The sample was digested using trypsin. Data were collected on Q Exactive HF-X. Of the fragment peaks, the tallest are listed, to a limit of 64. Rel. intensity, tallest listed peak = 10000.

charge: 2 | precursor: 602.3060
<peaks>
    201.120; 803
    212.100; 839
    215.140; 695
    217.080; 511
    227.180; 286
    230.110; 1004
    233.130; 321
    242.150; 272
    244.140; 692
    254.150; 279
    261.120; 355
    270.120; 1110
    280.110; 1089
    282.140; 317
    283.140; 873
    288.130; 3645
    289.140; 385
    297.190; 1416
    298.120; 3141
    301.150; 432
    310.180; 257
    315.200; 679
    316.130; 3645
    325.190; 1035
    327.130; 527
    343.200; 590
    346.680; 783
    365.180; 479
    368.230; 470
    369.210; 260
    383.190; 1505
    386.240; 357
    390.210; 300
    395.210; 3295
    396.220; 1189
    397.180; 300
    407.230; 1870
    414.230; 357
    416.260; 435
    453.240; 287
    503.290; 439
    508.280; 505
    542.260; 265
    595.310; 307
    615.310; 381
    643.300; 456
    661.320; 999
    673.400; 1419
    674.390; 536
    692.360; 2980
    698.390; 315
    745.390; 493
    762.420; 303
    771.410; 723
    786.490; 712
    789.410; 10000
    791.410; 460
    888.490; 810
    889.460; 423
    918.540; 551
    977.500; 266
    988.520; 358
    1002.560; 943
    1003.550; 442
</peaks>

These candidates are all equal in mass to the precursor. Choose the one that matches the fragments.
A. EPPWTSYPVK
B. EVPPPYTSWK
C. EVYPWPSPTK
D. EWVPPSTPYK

It is D, EWVPPSTPYK. The counts of b and y ions that match are 1 for A, 0 for B, 0 for C and 10 for D.

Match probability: 0.99
Peak identities:
  789.410 y7
  288.130 a2
  316.130 b2
  395.210 y7^2
  298.120 b2-H2O
  692.360 y6
  407.230 y3
  888.490 y8
  346.680 y6^2
  771.410 y7-H2O
  508.280 y4
  595.310 y5
  390.210 y3-NH3
  397.180 b3-H2O
  310.180 y2